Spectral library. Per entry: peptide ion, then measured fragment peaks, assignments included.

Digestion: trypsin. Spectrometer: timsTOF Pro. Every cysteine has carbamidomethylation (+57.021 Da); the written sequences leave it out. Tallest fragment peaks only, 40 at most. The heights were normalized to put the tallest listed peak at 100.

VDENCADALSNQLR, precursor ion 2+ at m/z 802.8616
```text
[288.198,8] y2
[359.117,5] int DEN
[404.113,7]
[416.256,14] y3
[458.184,22] b4
[475.207,11]
[527.202,10]
[530.297,19] y4
[572.172,6]
[590.180,8]
[590.213,9] a5
[598.239,5]
[600.301,7] y5-NH3
[617.329,100] y5
[618.212,18] b5
[661.255,8] a6
[672.223,6] b6-NH3
[689.250,12] b6
[695.816,16] y12²⁺
[705.210,8]
[730.412,69] y6
[748.855,5]
[753.829,6]
[776.244,5]
[785.345,9]
[786.253,6] b7-H2O
[793.852,5] precursor-H2O²⁺
[794.354,21] precursor-NH3²⁺
[804.838,8]
[806.273,8]
[858.286,13] b8-NH3
[860.290,5]
[876.312,7]
[916.476,58] y8
[970.493,7] y9-NH3
[971.383,6]
[987.513,40] y9
[988.399,14] b9
[1147.535,22] y10
[1261.600,6] y11
```
How sure: 99%